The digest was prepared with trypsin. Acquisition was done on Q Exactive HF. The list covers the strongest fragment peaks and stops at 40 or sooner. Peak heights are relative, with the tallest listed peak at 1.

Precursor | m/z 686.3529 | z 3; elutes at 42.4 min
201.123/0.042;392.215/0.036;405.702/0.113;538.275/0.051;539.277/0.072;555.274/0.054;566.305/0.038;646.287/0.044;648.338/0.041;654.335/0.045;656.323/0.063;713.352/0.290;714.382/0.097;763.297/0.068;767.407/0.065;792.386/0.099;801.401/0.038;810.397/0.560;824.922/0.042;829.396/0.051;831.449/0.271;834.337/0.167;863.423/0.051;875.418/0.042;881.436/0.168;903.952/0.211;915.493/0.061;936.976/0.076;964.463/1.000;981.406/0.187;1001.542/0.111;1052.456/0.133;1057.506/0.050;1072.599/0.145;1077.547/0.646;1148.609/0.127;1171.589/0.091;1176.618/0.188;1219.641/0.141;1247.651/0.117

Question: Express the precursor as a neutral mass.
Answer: Result 2056.037 Da; calc: (m/z − 1.00728) × 3.

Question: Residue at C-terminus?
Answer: K (lysine).

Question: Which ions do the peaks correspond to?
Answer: 392.215 (y4), 555.274 (y5 +Y), 656.323 (y6 +T), 713.352 (y7 +G), 810.397 (y8 +P), 405.702 (y8²⁺), 881.436 (y9 +A), 566.305 (b4), 964.463 (b7 +PWD), 1077.547 (b8 +L), 539.277 (b8²⁺), 1176.618 (b9 +V), 1247.651 (b10 +A), 792.386 (y8-H2O), 863.423 (y9-H2O)

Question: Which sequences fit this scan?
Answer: YFVRPWDLVAPGTYSGTK, probability 0.99

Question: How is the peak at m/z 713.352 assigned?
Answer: Peak m/z 713.352 -> y7: the last 7 residues (GTYSGTK), charge 1+.

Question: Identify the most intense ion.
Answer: Assignment for m/z 964.463: b7, i.e. the first 7 residues (YFVRPWD), charge 1+.

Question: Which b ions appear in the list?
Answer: b4, b7, b8, b9 and b10.